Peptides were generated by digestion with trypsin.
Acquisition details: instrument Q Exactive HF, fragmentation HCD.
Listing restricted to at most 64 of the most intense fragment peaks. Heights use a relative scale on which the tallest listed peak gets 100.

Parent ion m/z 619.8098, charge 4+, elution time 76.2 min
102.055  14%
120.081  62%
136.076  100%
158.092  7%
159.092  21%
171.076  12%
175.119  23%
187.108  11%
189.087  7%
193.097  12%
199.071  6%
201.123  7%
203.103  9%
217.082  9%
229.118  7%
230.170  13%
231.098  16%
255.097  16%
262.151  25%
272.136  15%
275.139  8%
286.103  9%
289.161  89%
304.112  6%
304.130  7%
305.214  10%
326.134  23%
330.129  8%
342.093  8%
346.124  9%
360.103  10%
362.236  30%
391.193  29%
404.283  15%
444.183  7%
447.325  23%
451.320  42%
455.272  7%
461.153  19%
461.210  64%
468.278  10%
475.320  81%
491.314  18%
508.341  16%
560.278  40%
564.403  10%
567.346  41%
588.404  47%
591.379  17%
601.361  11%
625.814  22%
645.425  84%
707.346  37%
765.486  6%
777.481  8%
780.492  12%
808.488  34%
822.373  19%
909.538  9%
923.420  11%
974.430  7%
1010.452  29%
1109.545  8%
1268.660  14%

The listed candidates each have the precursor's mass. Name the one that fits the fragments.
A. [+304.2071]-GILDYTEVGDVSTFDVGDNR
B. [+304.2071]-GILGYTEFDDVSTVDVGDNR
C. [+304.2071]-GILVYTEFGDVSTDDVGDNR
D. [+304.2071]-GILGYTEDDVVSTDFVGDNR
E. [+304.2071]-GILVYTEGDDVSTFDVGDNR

D
Counting the matched b and y ions gives 10 for A, 10 for B, 7 for C, 14 for D and 10 for E.

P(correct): 99%
Matched peaks: 136.076 -> Imm-Y; 289.161 -> y2; 645.425 -> b4; 475.320 -> b2; 461.210 -> y4; 120.081 -> Imm-F; 588.404 -> b3; 560.278 -> y5; 707.346 -> y6; 808.488 -> b5; 362.236 -> b1; 1010.452 -> y9; 175.119 -> y1; 447.325 -> a2; 822.373 -> y7; 461.153 -> int. TEDD; 231.098 -> int. TE; 272.136 -> y2-NH3; 102.055 -> Imm-E; 171.076 -> int. ST-H2O; 780.492 -> a5; 923.420 -> y8; 187.108 -> int. VS; 305.214 -> tag ion; 360.103 -> int. EDD; 909.538 -> b6; 203.103 -> int. TE-CO; 346.124 -> int. TED; 217.082 -> int. TD; 286.103 -> int. STD-H2O; 342.093 -> int. EDD-H2O; 330.129 -> int. DDV; 158.092 -> y1-NH3; 189.087 -> int. ST; 444.183 -> y4-NH3; 199.071 -> int. TD-H2O; 304.112 -> int. STD